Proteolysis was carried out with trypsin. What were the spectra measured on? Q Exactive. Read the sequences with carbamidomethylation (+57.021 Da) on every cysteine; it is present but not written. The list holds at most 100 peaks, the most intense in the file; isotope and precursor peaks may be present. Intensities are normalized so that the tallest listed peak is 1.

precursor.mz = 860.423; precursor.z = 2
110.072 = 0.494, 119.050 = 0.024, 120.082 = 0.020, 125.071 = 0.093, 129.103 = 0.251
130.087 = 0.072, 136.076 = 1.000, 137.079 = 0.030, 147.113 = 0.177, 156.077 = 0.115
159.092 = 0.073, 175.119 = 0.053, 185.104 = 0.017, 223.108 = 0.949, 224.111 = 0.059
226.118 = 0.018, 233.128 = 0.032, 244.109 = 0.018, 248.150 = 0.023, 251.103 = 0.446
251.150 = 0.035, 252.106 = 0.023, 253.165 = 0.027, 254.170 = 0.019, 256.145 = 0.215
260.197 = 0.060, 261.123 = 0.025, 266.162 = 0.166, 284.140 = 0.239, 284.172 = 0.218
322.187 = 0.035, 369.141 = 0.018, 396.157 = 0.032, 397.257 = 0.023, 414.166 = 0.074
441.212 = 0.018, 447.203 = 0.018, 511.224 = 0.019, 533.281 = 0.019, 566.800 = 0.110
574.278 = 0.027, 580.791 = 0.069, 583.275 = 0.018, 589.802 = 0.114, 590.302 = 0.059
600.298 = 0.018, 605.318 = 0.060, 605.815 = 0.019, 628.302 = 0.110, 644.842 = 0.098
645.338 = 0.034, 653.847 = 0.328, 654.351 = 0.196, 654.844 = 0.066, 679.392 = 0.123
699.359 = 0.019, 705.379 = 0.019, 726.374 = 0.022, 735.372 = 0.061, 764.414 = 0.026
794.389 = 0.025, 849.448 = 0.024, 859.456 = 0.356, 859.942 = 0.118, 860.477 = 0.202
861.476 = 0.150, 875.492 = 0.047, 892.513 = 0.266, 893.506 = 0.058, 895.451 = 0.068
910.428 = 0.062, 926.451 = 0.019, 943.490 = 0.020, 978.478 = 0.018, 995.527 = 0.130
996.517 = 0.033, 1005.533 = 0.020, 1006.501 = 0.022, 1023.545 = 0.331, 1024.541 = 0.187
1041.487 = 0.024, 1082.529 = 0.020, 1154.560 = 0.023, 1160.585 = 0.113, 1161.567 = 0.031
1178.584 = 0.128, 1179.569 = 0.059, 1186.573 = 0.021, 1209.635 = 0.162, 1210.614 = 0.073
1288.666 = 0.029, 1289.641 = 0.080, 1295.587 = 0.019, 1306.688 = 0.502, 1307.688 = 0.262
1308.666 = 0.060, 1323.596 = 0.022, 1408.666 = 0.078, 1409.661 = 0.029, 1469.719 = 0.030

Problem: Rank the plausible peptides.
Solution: SYYPWMGRPGQLHK
ID confidence: high, 99%

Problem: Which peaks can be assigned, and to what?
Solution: y1 +K (147.113), y2 +H (284.172), y3 +L (397.257), y6 +PGQ (679.392), y8 +GR (892.513), y9 +M (1023.545), y10 +W (1209.635), y10++ (605.318), y11 +P (1306.688), y11++ (653.847), y12++ +Y (735.372), b2 +SY (251.103), b3 +Y (414.166), b4 +P (511.224), b11 (1323.596), y1-H2O (129.103), y1-NH3 (130.087), y2-H2O (266.162), y8-NH3 (875.492), b3-H2O (396.157), a2 (223.108), int YP-CO (233.128), int LH (251.150), int PW-CO (256.145), int YP (261.123), int PW (284.140), int YPW (447.203), int PGQLH (533.281), int PWMGR (628.302), immonium H (110.072), immonium Y (136.076), immonium W (159.092), immonium Y 13C (137.079), a2 13C (224.111), b2 13C (252.106), y10++ 13C (605.815), y11++ 13C (654.351), y9 13C (1024.541), y11 13C (1307.688)

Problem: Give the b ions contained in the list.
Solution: b2, b3, b4 and b11.